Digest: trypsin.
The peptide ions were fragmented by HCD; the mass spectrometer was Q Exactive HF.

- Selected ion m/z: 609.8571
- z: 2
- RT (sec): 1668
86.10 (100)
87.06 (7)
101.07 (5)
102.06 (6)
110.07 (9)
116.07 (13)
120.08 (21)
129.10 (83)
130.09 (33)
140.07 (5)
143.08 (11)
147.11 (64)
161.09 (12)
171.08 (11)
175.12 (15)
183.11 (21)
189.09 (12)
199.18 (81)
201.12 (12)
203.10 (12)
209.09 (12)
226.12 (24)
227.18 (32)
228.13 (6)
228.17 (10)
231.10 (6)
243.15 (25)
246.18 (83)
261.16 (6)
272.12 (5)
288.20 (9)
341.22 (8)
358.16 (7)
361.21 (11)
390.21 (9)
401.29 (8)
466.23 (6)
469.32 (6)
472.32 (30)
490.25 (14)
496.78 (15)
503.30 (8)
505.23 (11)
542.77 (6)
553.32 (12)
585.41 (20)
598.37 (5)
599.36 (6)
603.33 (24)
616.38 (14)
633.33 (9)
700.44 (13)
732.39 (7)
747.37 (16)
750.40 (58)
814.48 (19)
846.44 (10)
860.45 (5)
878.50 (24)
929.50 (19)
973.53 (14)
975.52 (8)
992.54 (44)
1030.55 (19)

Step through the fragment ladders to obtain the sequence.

Precursor at m/z 609.8571 and 2+, hence neutral mass 1217.700 Da.

Reading from the C-terminal end, the y series starts at water plus a proton (19.018):
y1 147.11: +128.09 = K
y2 246.18: +99.07 = V
y3 361.21: +115.03 = D
y4 490.25: +129.04 = E
y5 603.33: +113.08 = L/I
y6 750.40: +147.07 = F
y7 878.50: +128.10 = K
y8 992.54: +114.04 = N
Subtract the last y ion from the whole peptide (MH+): 226.17 = a gap consistent with L/I + L/I

From a start of one proton (1.007), the b ions read from the N-terminal end:
b2 227.18: +226.17 = a gap consistent with L/I + L/I
b3 341.22: +114.04 = N
b4 469.32: +128.10 = K
b5 616.38: +147.06 = F
b ion 973.53: +357.15 = residues left unassigned
Last b -> MH+ - H2O (whole peptide): 227.17 = a mass that would fit K + V

Putting the steps together: (226.17 Da)NKFLEDVK. This is not a full sequence. I and L are not distinguished.

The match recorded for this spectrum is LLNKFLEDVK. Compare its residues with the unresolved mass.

The gap of 226.17 is LL, calculated 226.168.
The peptide's calculated mass is 1217.702 Da.

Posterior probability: 0.99
Identified fragments:
mz,ion
86.10,imm(L/I)
87.06,imm(N)
102.06,imm(E)
120.08,imm(F)
129.10,y1-H2O
130.09,y1-NH3
147.11,y1
199.18,a2
227.18,b2
228.13,internal LN
228.17,y2-H2O
243.15,internal NK
246.18,y2
261.16,internal FL
341.22,b3
358.16,internal LED
361.21,y3
469.32,b4
490.25,y4
496.78,y8++
503.30,internal LNKF
505.23,internal FLED
553.32,y9++
598.37,b5-H2O
599.36,b5-NH3
603.33,y5
616.38,b5
732.39,y6-H2O
750.40,y6
878.50,y7
973.53,b8
975.52,y8-NH3
992.54,y8